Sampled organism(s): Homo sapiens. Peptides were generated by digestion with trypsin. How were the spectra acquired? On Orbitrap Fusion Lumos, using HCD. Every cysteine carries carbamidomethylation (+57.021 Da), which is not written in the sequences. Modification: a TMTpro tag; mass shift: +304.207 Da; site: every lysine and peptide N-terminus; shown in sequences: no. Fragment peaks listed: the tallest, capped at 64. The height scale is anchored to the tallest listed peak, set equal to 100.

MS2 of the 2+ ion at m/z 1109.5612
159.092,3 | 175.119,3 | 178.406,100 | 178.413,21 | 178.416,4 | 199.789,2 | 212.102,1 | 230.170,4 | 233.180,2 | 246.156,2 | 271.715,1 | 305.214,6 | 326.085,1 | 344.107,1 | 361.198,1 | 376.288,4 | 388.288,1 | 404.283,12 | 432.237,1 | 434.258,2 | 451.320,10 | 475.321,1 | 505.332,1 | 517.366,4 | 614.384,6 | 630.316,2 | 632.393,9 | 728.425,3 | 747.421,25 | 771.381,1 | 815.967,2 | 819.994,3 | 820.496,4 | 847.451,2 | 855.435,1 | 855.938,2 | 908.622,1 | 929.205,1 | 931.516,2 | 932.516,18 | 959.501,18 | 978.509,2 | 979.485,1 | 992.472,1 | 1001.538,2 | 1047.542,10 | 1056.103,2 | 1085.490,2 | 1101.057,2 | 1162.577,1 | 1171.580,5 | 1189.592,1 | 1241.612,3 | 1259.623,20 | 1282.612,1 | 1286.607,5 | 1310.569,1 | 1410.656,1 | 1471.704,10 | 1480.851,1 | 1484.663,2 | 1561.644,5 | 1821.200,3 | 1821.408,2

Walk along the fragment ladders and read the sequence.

With a charge of 2+, the precursor at m/z 1109.5612 amounts to 2217.108 Da as a neutral molecule.

y ladder (C-terminus first), start = water + proton (19.018):
y1 451.320: +432.302 = K(+304.21)
y2 614.384: +163.064 = Y
y3 728.425: +114.041 = N
y5 932.516: +204.091 = a gap that fits F + G (order open)
y6 1047.542: +115.026 = D
y7 1162.577: +115.035 = D
y8 1259.623: +97.046 = P
y10 1471.704: +212.081 = a gap that fits D + P (order open)
MH+ minus the last y ion: 746.41 = an unread stretch

b-ion ladder, read starting at the N-terminus, from a single proton (1.007):
b1 404.283: +403.276 = V with the terminal +304.21
b2 517.366: +113.083 = L/I
b3 632.393: +115.027 = D
b4 747.421: +115.028 = D
b6 959.501: +212.080 = a gap that fits D + P (order open)
b8 1171.580: +212.079 = a gap that fits D + P (order open)
b9 1286.607: +115.027 = D

Together the steps give VLDD<gap 212.080>PDD<gap 204.091>NYK, with each open stretch written as its mass. L = Leu or Ile.

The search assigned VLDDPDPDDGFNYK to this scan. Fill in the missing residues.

The gap of 212.080 is PD, calculated 212.080.
The gap of 204.091 is GF, calculated 204.090.
Whole peptide: calculated 2217.109 Da, measured 2217.108.

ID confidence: secure
Ion assignments:
| m/z | ion |
|---|---|
| 747.421 | b(4) |
| 1259.623 | y(8) |
| 932.516 | y(5) |
| 959.501 | b(6) |
| 404.283 | b(1) |
| 451.320 | y(1) |
| 1471.704 | y(10) |
| 1047.542 | y(6) |
| 632.393 | b(3) |
| 305.214 | whole tag |
| 614.384 | y(2) |
| 1171.580 | b(8) |
| 1286.607 | b(9) |
| 376.288 | a(1) |
| 517.366 | b(2) |
| 728.425 | y(3) |
| 1241.612 | y(8)-H2O |
| 1101.057 | precursor-NH3++ |
| 630.316 | y(8)++ |
| 1162.577 | y(7) |